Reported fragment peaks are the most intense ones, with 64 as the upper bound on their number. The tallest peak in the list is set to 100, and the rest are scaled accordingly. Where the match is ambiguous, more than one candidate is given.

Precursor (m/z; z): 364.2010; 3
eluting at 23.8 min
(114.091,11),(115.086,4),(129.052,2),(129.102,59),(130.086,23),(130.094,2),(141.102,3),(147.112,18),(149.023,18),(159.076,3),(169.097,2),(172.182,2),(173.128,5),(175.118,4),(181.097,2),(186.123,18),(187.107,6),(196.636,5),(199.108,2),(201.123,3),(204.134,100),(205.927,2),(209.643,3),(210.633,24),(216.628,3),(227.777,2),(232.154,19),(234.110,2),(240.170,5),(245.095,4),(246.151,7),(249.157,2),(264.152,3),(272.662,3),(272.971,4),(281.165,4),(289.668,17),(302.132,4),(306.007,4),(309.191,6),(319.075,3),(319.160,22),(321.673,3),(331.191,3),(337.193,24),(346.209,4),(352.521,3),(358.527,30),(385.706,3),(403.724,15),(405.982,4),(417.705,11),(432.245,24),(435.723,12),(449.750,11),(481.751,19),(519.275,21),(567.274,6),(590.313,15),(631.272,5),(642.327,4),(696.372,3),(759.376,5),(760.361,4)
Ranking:
#1 KKPM(ox)ASLDGK: 0.99
Molecular formula: C46H83N13O15S; Bonds covered: 8 of 9; Stretches of unproven order: P3-M4
Peaks accounted for: 129.102 [b2++], 130.086 [y1-NH3+], 147.112 [y1+], 159.076 [internal AS], 173.128 [internal SL-CO], 186.123 [y2-H2O+], 187.107 [y2-NH3+], 201.123 [internal SL], 204.134 [y2+], 216.628 [y4++], 240.170 [b2-NH3+], 245.095 [internal PM(ox)], 302.132 [y3-NH3+], 319.160 [y3+], 358.527 [p-NH3+++], 385.706 [y8-CH4SO++], 417.705 [y8++], 432.245 [y4+], 435.723 [b8-NH3++], 449.750 [y9-CH4SO++], 481.751 [y9++], 519.275 [y5+], 590.313 [y6+], 631.272 [internal PM(ox)ASLD], 642.327 [b6-NH3+]

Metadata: Sample source (organism): Homo sapiens. The proteins underwent trypsin digestion. MS/MS fragmentation: HCD.